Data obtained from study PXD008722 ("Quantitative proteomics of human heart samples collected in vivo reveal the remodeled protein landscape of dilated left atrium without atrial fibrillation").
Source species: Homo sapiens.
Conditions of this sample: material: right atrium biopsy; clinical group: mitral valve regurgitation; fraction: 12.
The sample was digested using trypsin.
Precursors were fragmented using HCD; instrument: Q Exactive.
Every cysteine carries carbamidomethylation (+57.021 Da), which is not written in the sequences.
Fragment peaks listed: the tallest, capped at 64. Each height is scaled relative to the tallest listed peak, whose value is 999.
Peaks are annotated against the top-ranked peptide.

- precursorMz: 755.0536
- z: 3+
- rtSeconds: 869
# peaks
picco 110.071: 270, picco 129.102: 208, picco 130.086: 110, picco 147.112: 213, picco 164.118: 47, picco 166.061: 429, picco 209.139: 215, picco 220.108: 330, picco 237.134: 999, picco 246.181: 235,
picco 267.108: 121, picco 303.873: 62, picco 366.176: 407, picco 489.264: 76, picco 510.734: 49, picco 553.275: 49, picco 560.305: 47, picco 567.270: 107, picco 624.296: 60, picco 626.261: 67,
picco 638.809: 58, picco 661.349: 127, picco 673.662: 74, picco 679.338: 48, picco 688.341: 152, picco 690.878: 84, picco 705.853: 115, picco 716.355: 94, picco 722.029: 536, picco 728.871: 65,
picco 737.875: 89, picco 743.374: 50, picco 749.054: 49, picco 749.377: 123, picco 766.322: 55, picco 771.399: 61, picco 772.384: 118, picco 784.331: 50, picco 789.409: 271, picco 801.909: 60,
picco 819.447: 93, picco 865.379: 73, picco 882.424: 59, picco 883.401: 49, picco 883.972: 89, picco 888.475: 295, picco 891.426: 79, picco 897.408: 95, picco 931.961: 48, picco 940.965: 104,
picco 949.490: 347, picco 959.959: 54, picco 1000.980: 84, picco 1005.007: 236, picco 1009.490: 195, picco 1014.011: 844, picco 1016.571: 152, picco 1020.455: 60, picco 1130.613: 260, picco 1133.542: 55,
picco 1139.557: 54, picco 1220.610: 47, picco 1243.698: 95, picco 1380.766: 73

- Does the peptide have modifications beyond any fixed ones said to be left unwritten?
  No, none to report.

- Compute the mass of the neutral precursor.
  2262.139 Da, from (m/z − 1.00728) × 3.

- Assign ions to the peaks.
  imm(H)	110.071
y1-H2O	129.102
y1-NH3	130.086
y1	147.112
a2	209.139
b2	237.134
y2	246.181
int(HE)	267.108
b3	366.176
y4	489.264
b8 2+	510.734
y5	560.305
b9 2+	567.270
b10 2+	624.296
b5	626.261
y6	661.349
b11-H2O 2+	679.338
b11 2+	688.341
y12 2+	690.878
y18 3+	722.029
b12-H2O 2+	728.871
b12 2+	737.875
p-H2O 3+	749.054
p-NH3 3+	749.377
y7-H2O	771.399
y7-NH3	772.384
y7	789.409
b13 2+	801.909
y14 2+	819.447
b7-H2O	865.379
b7	883.401
y15 2+	883.972
y8	888.475
y16 2+	949.490
b17-NH3 2+	1000.980
y17-H2O 2+	1005.007
b17 2+	1009.490
y17 2+	1014.011
y9	1016.571
b8	1020.455
y10	1130.613
b9	1133.542
y11	1243.698
y12	1380.766

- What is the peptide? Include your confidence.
  #1 VHEMEKEHLNKVQTANEVK, 99%